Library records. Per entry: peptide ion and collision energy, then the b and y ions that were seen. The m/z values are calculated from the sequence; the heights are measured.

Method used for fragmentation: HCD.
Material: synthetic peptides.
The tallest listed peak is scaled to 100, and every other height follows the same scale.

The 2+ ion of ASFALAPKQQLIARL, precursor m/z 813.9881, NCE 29
> peak_mz 288.203, height 3, annotation y2
> peak_mz 306.145, height 22, annotation b3
> peak_mz 359.240, height 6, annotation y3
> peak_mz 377.182, height 36, annotation b4
> peak_mz 472.324, height 4, annotation y4
> peak_mz 485.314, height 3, annotation y8++
> peak_mz 490.266, height 18, annotation b5
> peak_mz 533.840, height 26, annotation y9++
> peak_mz 561.303, height 8, annotation b6
> peak_mz 569.359, height 15, annotation y10++
> peak_mz 585.408, height 3, annotation y5
> peak_mz 625.901, height 8, annotation y11++
> peak_mz 661.419, height 10, annotation y12++
> peak_mz 713.467, height 5, annotation y6
> peak_mz 734.954, height 10, annotation y13++
> peak_mz 748.441, height 5, annotation b14++
> peak_mz 778.470, height 5, annotation y14++
> peak_mz 841.525, height 9, annotation y7
> peak_mz 969.620, height 4, annotation y8
> peak_mz 1066.673, height 100, annotation y9
> peak_mz 1137.710, height 38, annotation y10
> peak_mz 1250.794, height 12, annotation y11
> peak_mz 1321.831, height 5, annotation y12

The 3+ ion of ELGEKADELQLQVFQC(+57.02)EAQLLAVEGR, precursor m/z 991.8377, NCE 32
> peak_mz 175.119, height 13, annotation y1
> peak_mz 232.140, height 62, annotation y2
> peak_mz 243.134, height 10, annotation b2
> peak_mz 300.155, height 4, annotation b3
> peak_mz 361.183, height 83, annotation y3
> peak_mz 429.198, height 9, annotation b4
> peak_mz 436.703, height 1, annotation b8++
> peak_mz 460.251, height 60, annotation y4
> peak_mz 493.245, height 5, annotation b9++
> peak_mz 531.289, height 100, annotation y5
> peak_mz 557.275, height 39, annotation b10++
> peak_mz 613.817, height 15, annotation b11++
> peak_mz 623.316, height 2, annotation y11++
> peak_mz 628.330, height 8, annotation b6
> peak_mz 644.373, height 65, annotation y6
> peak_mz 677.846, height 11, annotation b12++
> peak_mz 687.346, height 3, annotation y12++
> peak_mz 727.380, height 14, annotation b13++
> peak_mz 743.357, height 21, annotation b7
> peak_mz 757.457, height 44, annotation y7
> peak_mz 872.400, height 21, annotation b8
> peak_mz 874.443, height 2, annotation y15++
> peak_mz 885.515, height 34, annotation y8
> peak_mz 944.959, height 1, annotation b16++
> peak_mz 956.552, height 44, annotation y9
> peak_mz 985.484, height 24, annotation b9
> peak_mz 1044.999, height 1, annotation b18++
> peak_mz 1085.595, height 35, annotation y10
> peak_mz 1113.542, height 37, annotation b10
> peak_mz 1165.570, height 2, annotation b20++
> peak_mz 1226.626, height 18, annotation b11
> peak_mz 1245.626, height 60, annotation y11
> peak_mz 1337.679, height 4, annotation y23++
> peak_mz 1354.685, height 10, annotation b12
> peak_mz 1373.684, height 32, annotation y12
> peak_mz 1453.753, height 10, annotation b13
> peak_mz 1520.753, height 43, annotation y13
> peak_mz 1600.822, height 4, annotation b14
> peak_mz 1619.821, height 13, annotation y14
> peak_mz 1747.880, height 4, annotation y15

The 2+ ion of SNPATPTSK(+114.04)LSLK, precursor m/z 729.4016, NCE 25
> peak_mz 147.113, height 3, annotation y1
> peak_mz 202.082, height 9, annotation b2
> peak_mz 299.135, height 4, annotation b3
> peak_mz 347.229, height 2, annotation y3
> peak_mz 370.172, height 10, annotation b4
> peak_mz 471.220, height 16, annotation b5
> peak_mz 494.295, height 4, annotation y8++
> peak_mz 544.819, height 5, annotation y9++
> peak_mz 628.864, height 100, annotation y11++
> peak_mz 987.583, height 73, annotation y8
> peak_mz 1088.631, height 23, annotation y9
> peak_mz 1159.668, height 6, annotation y10
> peak_mz 1256.721, height 10, annotation y11

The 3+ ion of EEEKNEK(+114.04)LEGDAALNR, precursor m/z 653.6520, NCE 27
> peak_mz 175.119, height 2, annotation y1
> peak_mz 259.092, height 8, annotation b2
> peak_mz 289.162, height 5, annotation y2
> peak_mz 388.135, height 3, annotation b3
> peak_mz 402.246, height 12, annotation y3
> peak_mz 423.209, height 4, annotation y8++
> peak_mz 473.283, height 20, annotation y4
> peak_mz 479.751, height 5, annotation y9++
> peak_mz 501.230, height 6, annotation b7++
> peak_mz 544.320, height 31, annotation y5
> peak_mz 557.772, height 6, annotation b8++
> peak_mz 600.820, height 8, annotation y10++
> peak_mz 622.294, height 11, annotation b9++
> peak_mz 630.273, height 3, annotation b5
> peak_mz 650.804, height 2, annotation b10++
> peak_mz 659.347, height 20, annotation y6
> peak_mz 708.318, height 4, annotation b11++
> peak_mz 716.369, height 100, annotation y7
> peak_mz 722.363, height 3, annotation y12++
> peak_mz 743.836, height 4, annotation b12++
> peak_mz 759.316, height 9, annotation b6
> peak_mz 786.410, height 8, annotation y13++
> peak_mz 845.411, height 79, annotation y8
> peak_mz 850.932, height 18, annotation y14++
> peak_mz 915.453, height 6, annotation y15++
> peak_mz 958.495, height 29, annotation y9
> peak_mz 1001.453, height 7, annotation b7
> peak_mz 1114.537, height 5, annotation b8

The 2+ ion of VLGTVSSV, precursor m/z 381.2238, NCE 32
> peak_mz 118.086, height 100, annotation y1
> peak_mz 205.118, height 72, annotation y2
> peak_mz 292.150, height 21, annotation y3
> peak_mz 371.229, height 13, annotation b4
> peak_mz 391.219, height 11, annotation y4
> peak_mz 470.297, height 36, annotation b5
> peak_mz 549.288, height 11, annotation y6
> peak_mz 557.329, height 12, annotation b6
> peak_mz 644.361, height 22, annotation b7

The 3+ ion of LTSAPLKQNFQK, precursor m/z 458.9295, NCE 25
> peak_mz 147.113, height 5, annotation y1
> peak_mz 215.139, height 18, annotation b2
> peak_mz 275.171, height 2, annotation y2
> peak_mz 396.722, height 2, annotation y6++
> peak_mz 422.240, height 1, annotation y3
> peak_mz 453.264, height 5, annotation y7++
> peak_mz 501.790, height 77, annotation y8++
> peak_mz 536.283, height 3, annotation y4
> peak_mz 537.309, height 14, annotation y9++
> peak_mz 580.825, height 100, annotation y10++
> peak_mz 631.349, height 85, annotation y11++
> peak_mz 664.341, height 5, annotation y5
> peak_mz 792.436, height 6, annotation y6
> peak_mz 905.520, height 3, annotation y7
> peak_mz 1002.573, height 8, annotation y8

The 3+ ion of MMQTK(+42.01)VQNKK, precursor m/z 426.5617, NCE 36
> peak_mz 147.113, height 90, annotation y1
> peak_mz 263.088, height 15, annotation b2
> peak_mz 275.208, height 46, annotation y2
> peak_mz 389.251, height 64, annotation y3
> peak_mz 391.147, height 11, annotation b3
> peak_mz 393.745, height 20, annotation y6++
> peak_mz 444.269, height 21, annotation y7++
> peak_mz 492.194, height 3, annotation b4
> peak_mz 517.309, height 60, annotation y4
> peak_mz 573.819, height 3, annotation y9++
> peak_mz 616.378, height 100, annotation y5
> peak_mz 786.483, height 35, annotation y6
> peak_mz 887.531, height 55, annotation y7
> peak_mz 1015.589, height 3, annotation y8

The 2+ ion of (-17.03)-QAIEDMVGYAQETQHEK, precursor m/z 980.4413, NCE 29
> peak_mz 147.113, height 3, annotation y1
> peak_mz 276.155, height 4, annotation y2
> peak_mz 296.160, height 18, annotation b3
> peak_mz 413.214, height 11, annotation y3
> peak_mz 425.203, height 11, annotation b4
> peak_mz 540.230, height 100, annotation b5
> peak_mz 595.775, height 5, annotation y10++
> peak_mz 642.321, height 12, annotation y5
> peak_mz 645.310, height 5, annotation y11++
> peak_mz 671.271, height 26, annotation b6
> peak_mz 710.830, height 7, annotation y12++
> peak_mz 768.343, height 5, annotation y13++
> peak_mz 770.339, height 10, annotation b7
> peak_mz 771.363, height 11, annotation y6
> peak_mz 827.360, height 9, annotation b8
> peak_mz 832.865, height 4, annotation y14++
> peak_mz 889.407, height 2, annotation y15++
> peak_mz 899.422, height 12, annotation y7
> peak_mz 970.459, height 32, annotation y8
> peak_mz 990.424, height 2, annotation b9
> peak_mz 1133.522, height 15, annotation y9
> peak_mz 1190.544, height 87, annotation y10
> peak_mz 1289.612, height 23, annotation y11
> peak_mz 1420.653, height 6, annotation y12
> peak_mz 1535.679, height 4, annotation y13
> peak_mz 1664.722, height 2, annotation y14